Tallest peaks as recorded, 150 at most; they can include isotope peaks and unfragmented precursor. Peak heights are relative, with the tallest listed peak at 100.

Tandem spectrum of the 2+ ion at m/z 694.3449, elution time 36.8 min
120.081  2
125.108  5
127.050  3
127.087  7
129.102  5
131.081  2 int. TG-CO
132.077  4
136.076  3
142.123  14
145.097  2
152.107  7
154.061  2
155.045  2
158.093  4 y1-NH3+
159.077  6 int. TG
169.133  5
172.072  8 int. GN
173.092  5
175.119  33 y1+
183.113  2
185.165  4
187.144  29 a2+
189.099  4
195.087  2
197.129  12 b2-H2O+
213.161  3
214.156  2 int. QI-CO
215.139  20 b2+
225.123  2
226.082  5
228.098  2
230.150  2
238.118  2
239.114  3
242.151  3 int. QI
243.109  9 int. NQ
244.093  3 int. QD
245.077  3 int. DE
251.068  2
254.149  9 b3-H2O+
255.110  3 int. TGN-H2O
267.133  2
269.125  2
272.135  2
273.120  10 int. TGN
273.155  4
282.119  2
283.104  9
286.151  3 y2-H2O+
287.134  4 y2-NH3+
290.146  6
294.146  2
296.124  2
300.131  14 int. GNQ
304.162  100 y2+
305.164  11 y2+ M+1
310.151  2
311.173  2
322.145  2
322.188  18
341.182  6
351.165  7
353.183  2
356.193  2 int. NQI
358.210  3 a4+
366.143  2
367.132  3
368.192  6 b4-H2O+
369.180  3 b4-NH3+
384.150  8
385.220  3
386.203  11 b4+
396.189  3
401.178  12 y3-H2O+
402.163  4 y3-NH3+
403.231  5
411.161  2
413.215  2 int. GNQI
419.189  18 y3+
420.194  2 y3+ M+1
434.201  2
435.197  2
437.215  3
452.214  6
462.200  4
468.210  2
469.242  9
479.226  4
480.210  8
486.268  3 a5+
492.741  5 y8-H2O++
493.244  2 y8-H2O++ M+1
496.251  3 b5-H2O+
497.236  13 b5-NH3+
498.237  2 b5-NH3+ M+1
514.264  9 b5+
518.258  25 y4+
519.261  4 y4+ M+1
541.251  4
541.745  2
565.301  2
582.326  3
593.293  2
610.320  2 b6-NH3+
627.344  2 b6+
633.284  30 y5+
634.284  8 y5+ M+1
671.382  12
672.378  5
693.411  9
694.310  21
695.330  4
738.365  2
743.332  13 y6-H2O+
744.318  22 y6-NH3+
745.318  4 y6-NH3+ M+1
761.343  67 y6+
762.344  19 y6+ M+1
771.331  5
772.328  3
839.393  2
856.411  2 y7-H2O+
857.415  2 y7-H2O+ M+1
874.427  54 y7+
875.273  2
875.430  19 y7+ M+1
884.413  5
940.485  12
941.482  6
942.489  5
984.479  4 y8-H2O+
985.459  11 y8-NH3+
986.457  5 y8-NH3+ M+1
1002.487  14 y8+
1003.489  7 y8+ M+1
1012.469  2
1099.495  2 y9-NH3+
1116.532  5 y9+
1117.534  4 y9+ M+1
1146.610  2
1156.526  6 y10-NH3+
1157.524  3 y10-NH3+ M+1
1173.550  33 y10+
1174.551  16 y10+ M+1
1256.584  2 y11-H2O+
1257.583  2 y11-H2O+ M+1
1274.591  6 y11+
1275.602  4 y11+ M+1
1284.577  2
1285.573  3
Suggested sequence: LTGNQIQDVDER (confidence 0.99)
Formula: C56H94N18O23
Calculated monoisotopic mass: 1386.6739 Da
Precursor mass error: +1.0 ppm
Explained intensity: 69%
Backbone bonds with an ion: 11 of 11
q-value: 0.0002
Precursor neutral mass: 1386.675 Da
Order not fixed by the main ion series: none

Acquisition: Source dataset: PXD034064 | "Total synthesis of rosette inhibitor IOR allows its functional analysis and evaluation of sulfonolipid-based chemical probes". The study examines the function and protein binding partners of the bacterial sulfonolipid IOR-1A, an inhibitor of rosette formation in the choanoflagellate Salpingoeca rosetta. Synthetic photoaffinity IOR probes were applied to live cells or lysates of S. rosetta and of the bacteria Algoriphagus machipongonensis and Echinicola pacifica. After UV crosslinking, probe-bound proteins were enriched and identified by chemical proteomics. Enzyme: trypsin.